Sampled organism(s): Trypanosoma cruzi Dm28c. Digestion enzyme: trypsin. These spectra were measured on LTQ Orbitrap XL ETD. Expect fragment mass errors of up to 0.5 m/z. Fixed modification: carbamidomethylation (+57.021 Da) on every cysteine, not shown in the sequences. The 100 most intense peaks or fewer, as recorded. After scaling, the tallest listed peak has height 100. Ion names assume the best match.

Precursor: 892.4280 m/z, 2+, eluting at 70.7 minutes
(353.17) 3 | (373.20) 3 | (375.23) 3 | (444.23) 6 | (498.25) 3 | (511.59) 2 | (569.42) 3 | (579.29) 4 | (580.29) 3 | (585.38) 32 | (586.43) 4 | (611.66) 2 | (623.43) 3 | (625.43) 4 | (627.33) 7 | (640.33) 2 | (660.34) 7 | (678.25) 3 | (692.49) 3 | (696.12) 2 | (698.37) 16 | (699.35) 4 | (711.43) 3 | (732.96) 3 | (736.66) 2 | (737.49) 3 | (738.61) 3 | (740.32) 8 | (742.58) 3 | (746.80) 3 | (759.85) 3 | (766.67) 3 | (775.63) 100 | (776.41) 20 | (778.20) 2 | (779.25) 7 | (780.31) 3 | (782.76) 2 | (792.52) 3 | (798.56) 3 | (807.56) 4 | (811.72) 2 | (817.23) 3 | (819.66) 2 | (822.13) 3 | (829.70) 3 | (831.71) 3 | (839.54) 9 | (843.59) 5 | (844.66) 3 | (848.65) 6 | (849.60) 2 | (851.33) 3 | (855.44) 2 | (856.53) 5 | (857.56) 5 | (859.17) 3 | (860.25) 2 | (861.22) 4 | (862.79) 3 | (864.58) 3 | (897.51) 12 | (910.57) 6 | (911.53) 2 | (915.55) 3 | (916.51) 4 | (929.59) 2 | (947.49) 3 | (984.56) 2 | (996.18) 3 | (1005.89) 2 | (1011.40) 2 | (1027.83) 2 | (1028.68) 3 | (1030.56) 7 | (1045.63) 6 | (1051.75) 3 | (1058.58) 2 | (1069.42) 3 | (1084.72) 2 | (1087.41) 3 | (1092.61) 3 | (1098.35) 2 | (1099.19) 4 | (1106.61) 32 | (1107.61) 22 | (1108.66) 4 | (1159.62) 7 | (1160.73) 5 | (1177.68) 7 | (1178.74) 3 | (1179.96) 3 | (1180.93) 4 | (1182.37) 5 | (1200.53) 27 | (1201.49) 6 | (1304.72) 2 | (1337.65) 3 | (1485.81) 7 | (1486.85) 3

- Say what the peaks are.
  y3 = 375.23, y6 = 692.49, y7 = 839.54, y8 = 910.57, y10 = 1106.61, y12 = 1337.65, y14^2 = 775.63, b6 = 678.25, b10 = 1092.61, b6-H2O = 660.34, b8-H2O = 856.53, y8 isotope = 911.53, y10 isotope = 1107.61

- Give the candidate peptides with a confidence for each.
  SFPDCAPVAFIFGEAR, 0.99

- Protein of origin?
  TPR-repeat-containing chaperone protein DNAJ (TCDM_01195, V5BZY4), residues 162 to 177.

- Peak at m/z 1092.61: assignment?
  The signal at m/z 1092.61 corresponds to b10, namely the first 10 residues (SFPDCAPVAF), charge 1+.

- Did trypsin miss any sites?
  Zero.